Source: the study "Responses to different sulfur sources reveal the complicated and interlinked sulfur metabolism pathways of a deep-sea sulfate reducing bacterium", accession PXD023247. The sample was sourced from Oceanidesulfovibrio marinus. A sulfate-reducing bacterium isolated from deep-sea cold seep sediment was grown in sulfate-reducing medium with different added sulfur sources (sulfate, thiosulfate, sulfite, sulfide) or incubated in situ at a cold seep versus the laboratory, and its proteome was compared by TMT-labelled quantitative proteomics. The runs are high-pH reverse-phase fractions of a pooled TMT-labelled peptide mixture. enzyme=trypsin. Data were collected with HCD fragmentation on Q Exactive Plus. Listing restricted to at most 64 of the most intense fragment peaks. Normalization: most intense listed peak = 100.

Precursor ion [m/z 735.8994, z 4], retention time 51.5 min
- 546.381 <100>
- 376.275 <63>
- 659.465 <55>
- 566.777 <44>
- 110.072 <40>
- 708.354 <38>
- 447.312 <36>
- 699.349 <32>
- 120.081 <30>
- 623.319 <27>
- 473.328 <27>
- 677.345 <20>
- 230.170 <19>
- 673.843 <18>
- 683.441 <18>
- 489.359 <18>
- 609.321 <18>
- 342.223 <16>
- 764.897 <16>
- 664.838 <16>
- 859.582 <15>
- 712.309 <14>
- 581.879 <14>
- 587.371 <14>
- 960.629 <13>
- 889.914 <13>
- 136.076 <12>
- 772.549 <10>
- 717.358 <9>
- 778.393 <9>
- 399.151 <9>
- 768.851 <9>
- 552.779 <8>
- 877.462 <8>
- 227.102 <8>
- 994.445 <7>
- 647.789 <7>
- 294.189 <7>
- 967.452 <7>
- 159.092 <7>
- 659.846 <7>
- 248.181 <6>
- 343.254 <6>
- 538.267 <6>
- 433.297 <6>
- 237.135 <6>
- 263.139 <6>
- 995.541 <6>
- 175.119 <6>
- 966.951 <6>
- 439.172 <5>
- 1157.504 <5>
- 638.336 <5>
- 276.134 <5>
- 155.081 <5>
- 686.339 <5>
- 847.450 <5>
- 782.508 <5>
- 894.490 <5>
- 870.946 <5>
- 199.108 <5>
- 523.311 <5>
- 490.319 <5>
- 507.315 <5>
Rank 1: [TMT6plex]-NFGEW[Oxidation]DYHEILEPGILVHVAK[TMT6plex] (75%)
Matched peaks: 110.072: imm H | 120.081: imm F | 136.076: imm Y | 155.081: int PG | 159.092: imm W | 199.108: int EP-CO | 227.102: int EP | 230.170: whole tag | 237.135: int VH | 342.223: y4++ | 376.275: y1+ | 447.312: y2+ | 546.381: y3+ | 581.879: y9++ | 647.789: b8++ | 677.345: b4+ | 683.441: y4+ | 712.309: b9++ | 768.851: b10++ | 782.508: y5+ | 889.914: b12++ | 966.951: b14++ | 967.452: b14++ M+1 | 994.445: b6+ | 1157.504: b7+